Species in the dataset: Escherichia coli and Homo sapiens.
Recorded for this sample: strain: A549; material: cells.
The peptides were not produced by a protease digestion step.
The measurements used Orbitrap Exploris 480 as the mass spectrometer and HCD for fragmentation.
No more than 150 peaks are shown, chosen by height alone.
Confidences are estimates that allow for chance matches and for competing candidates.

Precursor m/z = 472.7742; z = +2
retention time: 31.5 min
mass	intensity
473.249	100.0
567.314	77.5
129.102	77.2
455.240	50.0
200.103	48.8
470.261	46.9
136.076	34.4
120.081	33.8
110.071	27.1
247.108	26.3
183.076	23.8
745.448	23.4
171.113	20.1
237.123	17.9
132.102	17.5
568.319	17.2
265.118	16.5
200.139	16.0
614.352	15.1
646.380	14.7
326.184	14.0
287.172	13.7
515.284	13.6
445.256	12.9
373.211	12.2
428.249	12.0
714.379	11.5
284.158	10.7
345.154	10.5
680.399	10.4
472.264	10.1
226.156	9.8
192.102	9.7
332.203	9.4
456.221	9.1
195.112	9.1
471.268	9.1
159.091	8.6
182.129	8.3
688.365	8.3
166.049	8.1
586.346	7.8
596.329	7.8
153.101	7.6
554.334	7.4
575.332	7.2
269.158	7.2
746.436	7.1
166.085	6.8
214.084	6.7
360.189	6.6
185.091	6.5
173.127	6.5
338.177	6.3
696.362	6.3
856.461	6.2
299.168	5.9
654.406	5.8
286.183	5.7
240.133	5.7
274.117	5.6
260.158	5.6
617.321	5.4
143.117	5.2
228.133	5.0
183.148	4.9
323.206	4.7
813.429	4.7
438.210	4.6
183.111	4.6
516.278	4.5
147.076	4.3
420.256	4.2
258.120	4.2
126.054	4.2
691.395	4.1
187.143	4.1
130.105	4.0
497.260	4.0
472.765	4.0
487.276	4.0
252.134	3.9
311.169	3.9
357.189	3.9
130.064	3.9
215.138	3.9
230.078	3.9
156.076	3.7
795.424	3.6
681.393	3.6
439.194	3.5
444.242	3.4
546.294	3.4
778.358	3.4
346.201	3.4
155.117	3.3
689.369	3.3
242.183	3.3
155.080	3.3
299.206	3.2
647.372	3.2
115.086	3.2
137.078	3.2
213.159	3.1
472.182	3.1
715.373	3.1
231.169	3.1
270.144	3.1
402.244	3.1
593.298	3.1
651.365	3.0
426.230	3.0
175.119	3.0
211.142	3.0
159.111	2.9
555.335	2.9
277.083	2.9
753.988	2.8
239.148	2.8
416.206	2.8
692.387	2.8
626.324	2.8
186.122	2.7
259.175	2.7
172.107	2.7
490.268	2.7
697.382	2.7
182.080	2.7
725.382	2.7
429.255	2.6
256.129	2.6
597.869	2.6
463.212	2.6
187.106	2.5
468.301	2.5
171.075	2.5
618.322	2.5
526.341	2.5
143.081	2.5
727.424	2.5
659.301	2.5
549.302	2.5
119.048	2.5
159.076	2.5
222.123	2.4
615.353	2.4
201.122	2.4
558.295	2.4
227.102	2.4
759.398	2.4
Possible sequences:
- AQVAKESVL, probability 0.95
Formula: C41H73N11O14 | Calculated mass: 943.5338 Da | Error: +0.0 ppm | Bond coverage: 5 of 8 | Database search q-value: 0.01 | Taxon: Homo sapiens | Neutral mass: 943.534 Da | Residues whose order the peaks leave open: A1-Q2, K5-S7
Fragment annotation: 132.102 y1, 172.107 a2, 183.076 b2-NH3, 200.103 b2, 213.159 y2-H2O, 231.169 y2, 299.168 b3, 428.249 y8-H2O++, 575.332 y5, 646.380 y6, 696.362 b7-H2O, 714.379 b7, 727.424 y7-H2O, 745.448 y7, 795.424 b8-H2O, 856.461 y8-NH3